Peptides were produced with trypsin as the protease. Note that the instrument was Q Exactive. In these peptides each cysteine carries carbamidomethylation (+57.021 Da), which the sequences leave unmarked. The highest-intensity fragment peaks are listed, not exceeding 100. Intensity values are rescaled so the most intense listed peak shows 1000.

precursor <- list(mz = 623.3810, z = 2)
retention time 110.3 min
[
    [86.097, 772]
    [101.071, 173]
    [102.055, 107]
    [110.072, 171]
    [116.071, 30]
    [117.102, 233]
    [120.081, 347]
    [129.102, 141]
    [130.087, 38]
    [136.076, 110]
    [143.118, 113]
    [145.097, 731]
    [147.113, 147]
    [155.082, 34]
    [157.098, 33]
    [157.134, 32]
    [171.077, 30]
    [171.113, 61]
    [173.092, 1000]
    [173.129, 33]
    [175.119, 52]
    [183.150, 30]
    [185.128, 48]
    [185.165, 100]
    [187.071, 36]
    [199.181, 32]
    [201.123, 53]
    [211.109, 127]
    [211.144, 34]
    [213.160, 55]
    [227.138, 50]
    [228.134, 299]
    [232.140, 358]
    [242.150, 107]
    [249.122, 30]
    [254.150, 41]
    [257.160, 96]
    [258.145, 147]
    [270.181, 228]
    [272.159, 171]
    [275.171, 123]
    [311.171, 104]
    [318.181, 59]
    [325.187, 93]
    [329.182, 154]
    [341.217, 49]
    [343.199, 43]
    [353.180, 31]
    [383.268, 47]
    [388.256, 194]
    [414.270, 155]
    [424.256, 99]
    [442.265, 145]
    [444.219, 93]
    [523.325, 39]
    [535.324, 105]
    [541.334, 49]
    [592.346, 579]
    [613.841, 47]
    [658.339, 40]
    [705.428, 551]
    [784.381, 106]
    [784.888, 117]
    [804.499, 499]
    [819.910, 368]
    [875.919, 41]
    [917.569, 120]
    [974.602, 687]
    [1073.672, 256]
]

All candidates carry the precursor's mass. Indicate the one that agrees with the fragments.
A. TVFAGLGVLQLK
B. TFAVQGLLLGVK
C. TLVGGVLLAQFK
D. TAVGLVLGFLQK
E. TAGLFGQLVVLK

Best fit: D
Counting the matched b and y ions gives 5 for A, 3 for B, 1 for C, 14 for D and 4 for E.

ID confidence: secure
Identified fragments:
Imm-L/I	86.097
Imm-Q	101.071
Imm-F	120.081
y1-H2O	129.102
y1-NH3	130.087
int. AV-CO	143.118
a2	145.097
y1	147.113
b2-H2O	155.082
int. VG	157.098
int. AV	171.113
b2	173.092
int. LV-CO	185.165
int. LV	213.160
int. AVG	228.134
int. LQ	242.150
b3-H2O	254.150
y2-H2O	257.160
y2-NH3	258.145
int. VGL	270.181
b3	272.159
y2	275.171
b4-H2O	311.171
int. LGF	318.181
b4	329.182
int. AVGL	341.217
int. GLVL	383.268
y3	388.256
a5	414.270
b5-H2O	424.256
b5	442.265
b6-H2O	523.325
y4	535.324
b6	541.334
y5	592.346
y6	705.428
y7	804.499
y9	974.602
y10	1073.672